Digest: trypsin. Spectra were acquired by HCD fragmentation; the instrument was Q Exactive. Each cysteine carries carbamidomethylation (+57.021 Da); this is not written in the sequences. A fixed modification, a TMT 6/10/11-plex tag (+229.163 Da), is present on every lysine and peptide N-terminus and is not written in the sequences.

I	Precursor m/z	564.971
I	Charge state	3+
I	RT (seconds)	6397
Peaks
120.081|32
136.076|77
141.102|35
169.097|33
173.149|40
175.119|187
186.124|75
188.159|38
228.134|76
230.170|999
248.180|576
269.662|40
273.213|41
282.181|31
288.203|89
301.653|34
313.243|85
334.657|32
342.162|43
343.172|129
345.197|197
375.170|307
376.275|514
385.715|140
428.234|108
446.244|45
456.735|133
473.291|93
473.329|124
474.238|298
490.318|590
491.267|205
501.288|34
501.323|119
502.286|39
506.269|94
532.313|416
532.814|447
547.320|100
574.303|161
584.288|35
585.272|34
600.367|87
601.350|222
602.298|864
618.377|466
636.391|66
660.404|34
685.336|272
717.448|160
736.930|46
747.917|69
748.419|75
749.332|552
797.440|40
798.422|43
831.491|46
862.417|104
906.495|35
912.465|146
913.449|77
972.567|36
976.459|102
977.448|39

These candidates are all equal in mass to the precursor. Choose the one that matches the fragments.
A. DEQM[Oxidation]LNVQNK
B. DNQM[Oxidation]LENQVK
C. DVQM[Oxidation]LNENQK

Selected: A, DEQM[Oxidation]LNVQNK. b and y ions matched in the spectrum: 11 for A, 4 for B and 3 for C.

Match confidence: secure
Labelled peaks:
- 376.275: y1
- 490.318: y2
- 618.377: y3
- 717.448: y4
- 831.491: y5
- 345.197: b1
- 474.238: b2
- 602.298: b3
- 749.332: b4
- 862.417: b5
- 976.459: b6
- 473.291: y2-NH3
- 600.367: y3-H2O
- 601.350: y3-NH3
- 584.288: b3-H2O
- 585.272: b3-NH3
- 685.336: b4-CH4SO
- 798.422: b5-CH4SO
- 912.465: b6-CH4SO
- 446.244: a2
- 574.303: a3
- 228.134: int. LN
- 375.170: int. M[Oxidation]LN
- 230.170: cleaved tag